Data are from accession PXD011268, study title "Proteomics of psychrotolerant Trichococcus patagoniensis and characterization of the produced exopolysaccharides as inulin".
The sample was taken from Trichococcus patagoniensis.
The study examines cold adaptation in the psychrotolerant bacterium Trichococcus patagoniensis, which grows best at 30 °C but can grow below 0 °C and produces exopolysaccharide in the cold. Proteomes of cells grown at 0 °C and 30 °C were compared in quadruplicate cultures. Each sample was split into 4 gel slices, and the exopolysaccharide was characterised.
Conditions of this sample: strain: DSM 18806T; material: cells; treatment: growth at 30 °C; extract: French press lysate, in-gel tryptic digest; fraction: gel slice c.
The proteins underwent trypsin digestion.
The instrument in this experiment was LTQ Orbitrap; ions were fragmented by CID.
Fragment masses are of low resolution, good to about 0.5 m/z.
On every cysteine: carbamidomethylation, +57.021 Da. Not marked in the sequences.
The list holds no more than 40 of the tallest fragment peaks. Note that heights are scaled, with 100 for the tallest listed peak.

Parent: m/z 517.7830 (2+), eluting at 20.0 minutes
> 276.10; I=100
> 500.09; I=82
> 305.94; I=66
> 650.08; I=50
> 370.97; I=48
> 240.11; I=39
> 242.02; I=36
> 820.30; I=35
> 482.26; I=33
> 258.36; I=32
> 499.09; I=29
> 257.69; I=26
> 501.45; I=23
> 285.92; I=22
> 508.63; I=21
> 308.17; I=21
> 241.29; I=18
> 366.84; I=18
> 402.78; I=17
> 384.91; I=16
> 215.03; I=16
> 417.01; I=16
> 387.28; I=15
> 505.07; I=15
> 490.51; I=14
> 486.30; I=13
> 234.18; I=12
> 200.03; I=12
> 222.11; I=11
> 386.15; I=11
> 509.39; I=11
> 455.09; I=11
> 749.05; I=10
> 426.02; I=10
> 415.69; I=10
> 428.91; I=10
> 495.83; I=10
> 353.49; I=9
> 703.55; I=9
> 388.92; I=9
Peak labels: 650.08 y6; 820.30 y8; 285.92 b3; 508.63 prec-H2O++; 384.91 b4; 215.03 b2; 749.05 y7
Rank 1: VDAVMTVATK
ID confidence: 90%
Also possible: n/a
Chemical formula: C44H79N11O15S; Calculated monoisotopic mass: 1033.5478 Da; Share of listed intensity explained: 18%; Order not fixed by the main ion series: V1-D2, M5-K10